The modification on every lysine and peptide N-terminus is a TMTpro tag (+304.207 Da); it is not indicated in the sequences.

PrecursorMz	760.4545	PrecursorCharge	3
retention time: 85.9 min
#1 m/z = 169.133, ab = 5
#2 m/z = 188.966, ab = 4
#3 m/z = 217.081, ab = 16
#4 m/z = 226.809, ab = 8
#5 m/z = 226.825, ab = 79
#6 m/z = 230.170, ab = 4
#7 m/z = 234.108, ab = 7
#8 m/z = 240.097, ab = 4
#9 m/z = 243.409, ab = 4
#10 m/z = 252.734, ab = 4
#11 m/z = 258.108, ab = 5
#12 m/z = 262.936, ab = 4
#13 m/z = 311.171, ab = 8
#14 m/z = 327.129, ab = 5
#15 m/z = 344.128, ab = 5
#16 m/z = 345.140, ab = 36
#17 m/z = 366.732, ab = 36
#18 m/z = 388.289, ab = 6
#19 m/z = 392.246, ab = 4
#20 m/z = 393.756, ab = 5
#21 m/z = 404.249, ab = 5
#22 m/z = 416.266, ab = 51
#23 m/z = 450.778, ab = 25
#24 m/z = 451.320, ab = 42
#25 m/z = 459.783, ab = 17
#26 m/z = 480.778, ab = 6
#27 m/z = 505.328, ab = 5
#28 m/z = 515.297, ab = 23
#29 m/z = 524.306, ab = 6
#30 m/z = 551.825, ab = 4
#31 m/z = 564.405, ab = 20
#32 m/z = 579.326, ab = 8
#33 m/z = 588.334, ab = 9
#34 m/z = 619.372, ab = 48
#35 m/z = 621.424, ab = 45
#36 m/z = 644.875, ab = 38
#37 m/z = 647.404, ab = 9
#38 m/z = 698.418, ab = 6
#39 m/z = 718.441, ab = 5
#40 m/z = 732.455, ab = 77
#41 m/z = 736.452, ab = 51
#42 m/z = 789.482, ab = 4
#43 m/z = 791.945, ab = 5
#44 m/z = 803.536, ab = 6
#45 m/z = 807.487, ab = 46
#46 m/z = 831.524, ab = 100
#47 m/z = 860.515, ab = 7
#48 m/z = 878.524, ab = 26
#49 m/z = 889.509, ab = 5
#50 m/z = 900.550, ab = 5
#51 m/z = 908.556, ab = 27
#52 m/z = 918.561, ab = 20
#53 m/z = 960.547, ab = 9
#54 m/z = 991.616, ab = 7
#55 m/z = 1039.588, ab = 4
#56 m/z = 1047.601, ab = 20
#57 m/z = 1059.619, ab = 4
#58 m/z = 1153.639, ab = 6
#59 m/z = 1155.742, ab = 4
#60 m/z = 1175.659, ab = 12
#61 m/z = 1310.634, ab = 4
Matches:
- SLNLVSEQLLAAN[+0.9840]GLK (0.99)
Modified residues: deamidation on N13
Formula: C89[13C]14H177N21[15N]4O31
Mass error: +1.0 ppm
Share of listed intensity explained: 57%
Bonds covered: 15 of 15
Observed mass: 2278.342 Da
Stretches of unproven order: none
Assignments: y1+ +K 451.32, y2+ +L 564.41, y3+ +G 621.42, y4+ +N[+0.9840] 736.45, y5+ +A 807.49, y5++ 404.25, y6+ +A 878.52, y7+ +L 991.62, b1+ +S 392.25, b2+ +L 505.33, b3+ +N 619.37, b4+ +L 732.46, b5+ +V 831.52, b6+ +S 918.56, b7+ +E 1047.60, b8+ +Q 1175.66, y4-H2O+ 718.44, b6-H2O+ 900.55, internal SE 217.08, internal EQ-H2O 240.10, internal EQ 258.11, internal SEQ-H2O 327.13, internal SEQ 345.14

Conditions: Proteolysis was carried out with trypsin. The measurements were made on Orbitrap Fusion Lumos.